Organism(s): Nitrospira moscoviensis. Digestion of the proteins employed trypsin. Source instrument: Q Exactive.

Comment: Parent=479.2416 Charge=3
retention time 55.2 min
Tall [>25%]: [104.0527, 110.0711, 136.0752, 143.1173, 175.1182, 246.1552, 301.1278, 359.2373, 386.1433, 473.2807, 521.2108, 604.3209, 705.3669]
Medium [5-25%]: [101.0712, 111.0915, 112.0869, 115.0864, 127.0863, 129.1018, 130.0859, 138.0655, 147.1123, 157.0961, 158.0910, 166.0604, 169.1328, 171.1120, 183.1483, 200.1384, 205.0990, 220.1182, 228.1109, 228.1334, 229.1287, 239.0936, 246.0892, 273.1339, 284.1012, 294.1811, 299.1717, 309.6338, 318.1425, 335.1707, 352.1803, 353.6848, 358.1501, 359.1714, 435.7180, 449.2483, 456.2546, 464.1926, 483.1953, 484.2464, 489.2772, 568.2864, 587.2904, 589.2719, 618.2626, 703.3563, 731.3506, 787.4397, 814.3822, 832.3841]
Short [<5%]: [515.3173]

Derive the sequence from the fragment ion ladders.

The precursor m/z of 479.2416 at charge 3+ translates to a neutral mass of 1434.703 Da.

y ladder, starting at 19.018 for water plus a proton, read from the C-terminus:
y1 175.1182: +156.1004 = R
y2 246.1552: +71.0370 = A
y3 359.2373: +113.0821 = L/I
y4 473.2807: +114.0434 = N
y5 604.3209: +131.0402 = M
y6 705.3669: +101.0460 = T
Spacing between the final y ion and MH+: 730.34 = a gap (residues unknown)

b-ion ladder, read starting at the N-terminus, from a single proton (1.007):
b2 301.1278: +300.1205 = possibly H + Y, or N + W
b3 464.1926: +163.0648 = Y
b4 521.2108: +57.0182 = G
b5 618.2626: +97.0518 = P
b6 731.3506: +113.0880 = L/I

Putting the steps together: {300.1205}YGPLTMNLAR. This is not a full sequence. L = Leu or Ile.

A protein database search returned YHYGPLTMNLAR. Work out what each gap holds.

300.1205: YH, 300.122 by calculation
The peptide's calculated mass is 1434.708 Da.

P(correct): 99%
Fragment ions: imm M at 104.0527, imm H at 110.0711, imm R-NH3 at 112.0869, imm Y at 136.0752, y1-NH3 at 158.0910, y1 at 175.1182, int NL-CO at 200.1384, int NL at 228.1334, y2-NH3 at 229.1287, int MN at 246.0892, y2 at 246.1552, a2 at 273.1339, int NLA at 299.1717, b2 at 301.1278, b5^2 at 309.6338, int YGP at 318.1425, int HYG at 358.1501, int MNL at 359.1714, y3 at 359.2373, y8-H2O^2 at 449.2483, y4-NH3 at 456.2546, b3 at 464.1926, y4 at 473.2807, b4 at 521.2108, y5-NH3 at 587.2904, y5 at 604.3209, b5 at 618.2626, a6 at 703.3563, y6 at 705.3669, b6 at 731.3506, b7-H2O at 814.3822